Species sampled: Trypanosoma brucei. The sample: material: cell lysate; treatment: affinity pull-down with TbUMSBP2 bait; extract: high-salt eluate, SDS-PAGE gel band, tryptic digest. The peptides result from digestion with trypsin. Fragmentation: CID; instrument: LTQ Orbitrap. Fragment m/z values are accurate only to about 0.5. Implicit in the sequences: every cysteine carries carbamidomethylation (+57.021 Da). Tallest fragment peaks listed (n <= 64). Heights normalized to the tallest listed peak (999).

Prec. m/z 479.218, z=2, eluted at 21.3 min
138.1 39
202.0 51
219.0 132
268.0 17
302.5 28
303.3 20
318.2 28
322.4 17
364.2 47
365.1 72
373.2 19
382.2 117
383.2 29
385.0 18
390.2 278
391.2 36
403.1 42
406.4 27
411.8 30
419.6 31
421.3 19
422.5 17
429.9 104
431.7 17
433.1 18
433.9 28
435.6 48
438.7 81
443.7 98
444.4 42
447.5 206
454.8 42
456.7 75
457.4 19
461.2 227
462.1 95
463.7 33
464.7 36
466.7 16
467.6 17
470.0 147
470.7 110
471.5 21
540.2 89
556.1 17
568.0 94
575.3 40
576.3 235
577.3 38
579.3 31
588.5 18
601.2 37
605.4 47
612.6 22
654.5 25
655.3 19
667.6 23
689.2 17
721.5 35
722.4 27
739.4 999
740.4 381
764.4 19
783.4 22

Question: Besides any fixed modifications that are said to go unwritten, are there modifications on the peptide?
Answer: Yes, list oxidation on M2.

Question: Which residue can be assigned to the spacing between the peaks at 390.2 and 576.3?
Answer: The distance between the peaks is 186.1, which fits the residue mass of tryptophan (W), 186.1.

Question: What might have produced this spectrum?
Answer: {"AM[Oxidation]YWSQR": "confident, 99%"}

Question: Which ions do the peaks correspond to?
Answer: 390.2 y3, 576.3 y4, 739.4 y5, 443.7 y6++, 219.0 b2, 382.2 b3, 783.4 b6, 364.2 b3-H2O, 540.2 a4, 470.0 precursor-H2O++, 383.2 b3 iso1, 391.2 y3 iso1, 577.3 y4 iso1, 740.4 y5 iso1

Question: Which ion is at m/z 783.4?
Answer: Ion: b6. m/z: 783.4. Corresponds to the first 6 residues (AMYWSQ), charge 1+.

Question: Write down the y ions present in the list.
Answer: y3, y4, y5 and y6.

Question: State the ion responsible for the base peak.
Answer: At m/z 739.4: y5, corresponding to the last 5 residues (YWSQR), charge 1+.

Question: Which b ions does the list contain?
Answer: b2, b3 and b6.